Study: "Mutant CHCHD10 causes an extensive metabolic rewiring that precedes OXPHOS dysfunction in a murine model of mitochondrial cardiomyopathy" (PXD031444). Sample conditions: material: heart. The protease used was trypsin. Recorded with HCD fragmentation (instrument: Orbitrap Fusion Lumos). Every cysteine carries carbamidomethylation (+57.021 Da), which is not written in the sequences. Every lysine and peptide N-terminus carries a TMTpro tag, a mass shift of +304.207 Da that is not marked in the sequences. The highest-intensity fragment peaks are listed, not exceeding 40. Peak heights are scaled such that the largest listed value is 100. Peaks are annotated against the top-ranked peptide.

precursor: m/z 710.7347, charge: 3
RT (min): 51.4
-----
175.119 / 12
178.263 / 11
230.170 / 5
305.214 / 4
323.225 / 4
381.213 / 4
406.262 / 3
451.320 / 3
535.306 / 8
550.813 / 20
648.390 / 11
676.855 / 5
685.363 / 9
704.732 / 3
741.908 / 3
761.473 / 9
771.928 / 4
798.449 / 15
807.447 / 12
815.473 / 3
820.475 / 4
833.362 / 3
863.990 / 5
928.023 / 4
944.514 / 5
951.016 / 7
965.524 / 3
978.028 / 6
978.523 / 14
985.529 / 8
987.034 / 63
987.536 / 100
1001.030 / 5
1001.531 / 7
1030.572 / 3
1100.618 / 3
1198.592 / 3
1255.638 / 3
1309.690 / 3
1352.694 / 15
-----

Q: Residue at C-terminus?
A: R (arginine).

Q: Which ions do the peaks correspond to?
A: 175.119 is y1 | 815.473 is y7 | 944.514 is y8 | 1100.618 is y9 | 550.813 is y9²⁺ | 685.363 is y12²⁺ | 741.908 is y13²⁺ | 798.449 is y14²⁺ | 406.262 is b1 | 535.306 is b2 | 648.390 is b3 | 761.473 is b4 | 1030.572 is b7 | 771.928 is b11²⁺ | 807.447 is b12²⁺ | 863.990 is b13²⁺ | 928.023 is b14²⁺ | 1255.638 is y11-NH3 | 1352.694 is y12-NH3 | 676.855 is y12-NH3²⁺ | 704.732 is precursor-H2O³⁺ | 305.214 is tag ion

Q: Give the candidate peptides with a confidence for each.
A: TELLPGDRENLAIQTR
Conf.: very high

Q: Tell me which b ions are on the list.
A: b1, b2, b3, b4, b7, b11, b12, b13 and b14.

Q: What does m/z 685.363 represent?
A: For m/z 685.363, the assignment is y12²⁺: the last 12 residues (PGDRENLAIQTR), charge 2+.

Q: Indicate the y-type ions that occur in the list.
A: y1, y7, y8, y9, y12, y13 and y14.